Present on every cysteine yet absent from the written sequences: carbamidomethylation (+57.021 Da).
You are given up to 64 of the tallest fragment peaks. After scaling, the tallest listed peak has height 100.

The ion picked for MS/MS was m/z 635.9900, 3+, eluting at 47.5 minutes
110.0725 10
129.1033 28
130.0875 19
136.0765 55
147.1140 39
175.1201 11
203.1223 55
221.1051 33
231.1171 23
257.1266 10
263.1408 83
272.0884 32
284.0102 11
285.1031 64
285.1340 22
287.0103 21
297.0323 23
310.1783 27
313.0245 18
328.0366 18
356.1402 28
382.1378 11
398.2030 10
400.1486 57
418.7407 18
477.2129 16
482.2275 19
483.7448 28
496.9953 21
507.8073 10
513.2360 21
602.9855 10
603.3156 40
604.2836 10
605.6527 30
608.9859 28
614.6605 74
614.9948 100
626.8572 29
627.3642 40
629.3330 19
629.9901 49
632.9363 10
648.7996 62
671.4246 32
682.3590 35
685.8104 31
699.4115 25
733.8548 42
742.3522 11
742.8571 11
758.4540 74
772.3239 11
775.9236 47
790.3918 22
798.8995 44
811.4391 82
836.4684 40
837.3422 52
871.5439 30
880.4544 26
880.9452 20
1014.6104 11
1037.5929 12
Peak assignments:
110.0725: Imm-H
129.1033: y1-H2O+
130.0875: y1-NH3+
136.0765: Imm-Y
147.1140: y1+
221.1051: b2-CH4SO+
285.1031: b2+
310.1783: y2+
356.1402: b3+
418.7407: y6++
477.2129: b9-H2O++
604.2836: b11++
614.6605: prec-CH4SO+++
614.9948: prec-CH4SO+++ 13C
629.9901: prec-H2O+++
685.8104: b12++
699.4115: y5+
733.8548: b13-NH3++
742.3522: b13++
742.8571: b13++ 13C
775.9236: y13++
790.3918: b14-NH3++
798.8995: b14++
811.4391: y14++
836.4684: y6+
Proposed peptide: M[Oxidation]HAADVTQTVHYLLYK, strong
Calculated mass: 1904.9455 Da
Error: +1.4 ppm
Matched intensity: 46%
Backbone bonds with an ion: 8 of 15
Source protein: Dual specificity calcium/calmodulin-dependent 3',5'-cyclic nucleotide phosphodiesterase 1C (PDE1C, Q14123)
Species: Homo sapiens
Neutral mass: 1904.948 Da
Order not shown by the fragments: M1-H2, A4-V10

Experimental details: The sample derives from Homo sapiens. The method of fragmentation was HCD.